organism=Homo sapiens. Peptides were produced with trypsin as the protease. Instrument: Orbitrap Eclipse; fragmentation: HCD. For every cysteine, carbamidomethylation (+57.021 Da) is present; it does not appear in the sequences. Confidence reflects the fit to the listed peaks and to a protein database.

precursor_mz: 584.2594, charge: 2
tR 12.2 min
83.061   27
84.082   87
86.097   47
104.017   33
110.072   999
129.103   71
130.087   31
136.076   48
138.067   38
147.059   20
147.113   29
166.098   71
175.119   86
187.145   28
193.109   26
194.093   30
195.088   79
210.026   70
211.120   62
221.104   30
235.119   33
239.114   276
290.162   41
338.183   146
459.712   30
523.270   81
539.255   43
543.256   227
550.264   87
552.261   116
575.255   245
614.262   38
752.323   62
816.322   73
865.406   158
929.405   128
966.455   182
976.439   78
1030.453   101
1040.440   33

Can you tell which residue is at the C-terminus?
R, that is, arginine.

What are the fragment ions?
175.119 [y1 +R] | 338.183 [y2 +Y] | 614.262 [y4 +M[+15.9949]E] | 816.322 [y6 +SD] | 929.405 [y7 +L] | 1030.453 [y8 +T] | 239.114 [b2 +HT] | 550.264 [y4-CH4SO] | 752.323 [y6-CH4SO] | 865.406 [y7-CH4SO] | 966.455 [y8-CH4SO] | 221.104 [b2-H2O] | 211.120 [a2] | 552.261 [parent-CH4SO^2] | 575.255 [parent-H2O^2] | 86.097 [immonium L/I] | 110.072 [immonium H] | 136.076 [immonium Y]

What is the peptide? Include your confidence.
HTLSDM[+15.9949]EYR, firm, 99%

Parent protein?
Protein POF1B (POF1B, Q8WVV4), residues 410 to 418.

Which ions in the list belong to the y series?
y1, y2, y4, y6, y7 and y8.

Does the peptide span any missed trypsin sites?
No missed sites.

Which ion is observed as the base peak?
The ion at m/z 110.072 is immonium H, corresponding to the immonium ion of histidine.